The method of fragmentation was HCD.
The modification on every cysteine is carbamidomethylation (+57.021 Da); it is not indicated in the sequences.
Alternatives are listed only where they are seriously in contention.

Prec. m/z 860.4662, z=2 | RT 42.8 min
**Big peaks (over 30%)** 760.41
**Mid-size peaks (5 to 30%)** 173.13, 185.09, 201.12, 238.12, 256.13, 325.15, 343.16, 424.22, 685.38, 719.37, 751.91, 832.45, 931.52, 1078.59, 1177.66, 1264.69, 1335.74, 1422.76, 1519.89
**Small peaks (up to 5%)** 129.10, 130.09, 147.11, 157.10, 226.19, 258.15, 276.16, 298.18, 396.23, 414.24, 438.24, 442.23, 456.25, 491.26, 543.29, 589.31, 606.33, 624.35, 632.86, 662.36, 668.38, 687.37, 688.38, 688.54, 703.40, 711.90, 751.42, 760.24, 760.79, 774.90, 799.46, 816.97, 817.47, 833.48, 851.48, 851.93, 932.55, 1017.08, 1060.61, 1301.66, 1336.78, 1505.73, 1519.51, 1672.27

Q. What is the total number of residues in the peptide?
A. Length: 16 residues.

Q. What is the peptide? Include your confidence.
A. SLPSASVFVLGRTEEK
P(correct): 0.99

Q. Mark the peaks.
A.
- y14^2+, 760.41
- y9, 1078.59
- a2, 173.13
- y11, 1264.69
- y7, 832.45
- y6, 719.37
- int(PSA-H2O), 238.12
- y8, 931.52
- y10, 1177.66
- y13, 1422.76
- int(PSAS), 343.16
- b2, 201.12
- int(PS), 185.09
- int(PSA), 256.13
- y14-NH3^2+, 751.91
- y12, 1335.74
- int(PSASV), 442.23
- y12^2+, 668.38
- y2, 276.16
- y1, 147.11
- b6, 543.29
- y2-H2O, 258.15
- int(PS-CO), 157.10
- y5, 662.36
- b5, 456.25
- b5-H2O, 438.24
- y1-H2O, 129.10
- y11^2+, 632.86
- b3, 298.18
- y1-NH3, 130.09

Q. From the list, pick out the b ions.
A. b2, b3, b5 and b6.